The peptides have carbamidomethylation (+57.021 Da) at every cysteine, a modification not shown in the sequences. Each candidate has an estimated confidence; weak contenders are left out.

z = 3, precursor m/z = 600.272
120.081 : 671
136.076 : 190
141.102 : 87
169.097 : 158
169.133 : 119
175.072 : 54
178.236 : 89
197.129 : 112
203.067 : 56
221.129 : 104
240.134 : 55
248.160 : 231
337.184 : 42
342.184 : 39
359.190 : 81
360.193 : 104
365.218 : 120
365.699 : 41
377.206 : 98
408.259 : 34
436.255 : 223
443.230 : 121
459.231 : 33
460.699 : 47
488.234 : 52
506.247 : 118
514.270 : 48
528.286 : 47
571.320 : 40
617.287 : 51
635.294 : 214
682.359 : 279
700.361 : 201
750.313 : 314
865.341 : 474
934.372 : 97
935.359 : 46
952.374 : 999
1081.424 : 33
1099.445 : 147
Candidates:
  APAPVYTFSDDEEETK - 99%
PTMs: none
Formula: C79H115N17O31
Calculated monoisotopic mass: 1797.7945 Da
Matched intensity: 89%
Backbone bonds with an ion: 12 of 15
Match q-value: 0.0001
Residues whose order the peaks leave open: A1-P2, Y6-T7, T15-K16
Ions assigned: y2+ at 248.160, y3+ at 377.206, y4+ at 506.247, y5+ at 635.294, y6+ at 750.313, y7+ at 865.341, y8+ at 952.374, y9+ at 1099.445, b2+ at 169.097, b3+ at 240.134, b4+ at 337.184, b5+ at 436.255, b7+ at 700.361, y3-H2O+ at 359.190, y4-H2O+ at 488.234, y8-H2O+ at 934.372, y8-NH3+ at 935.359, y9-H2O+ at 1081.424, b7-H2O+ at 682.359, a2+ at 141.102, a5+ at 408.259, internal PV-CO at 169.133, internal SD-CO at 175.072, internal PV at 197.129, internal SD at 203.067, internal PVY at 360.193, internal PAPV at 365.218, immonium F at 120.081, immonium Y at 136.076

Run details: Species listed for the study: Spodoptera frugiperda and Trichoplusia ni. Recorded for this sample: strain: High Five; material: cells; extract: tryptic peptides, high pH reversed-phase prefractionated; method: MaxQuant Andromeda peak list, HCD FTMS. Digestion of the proteins employed trypsin. Charge deconvolution was applied to those fragments whose charge was readable.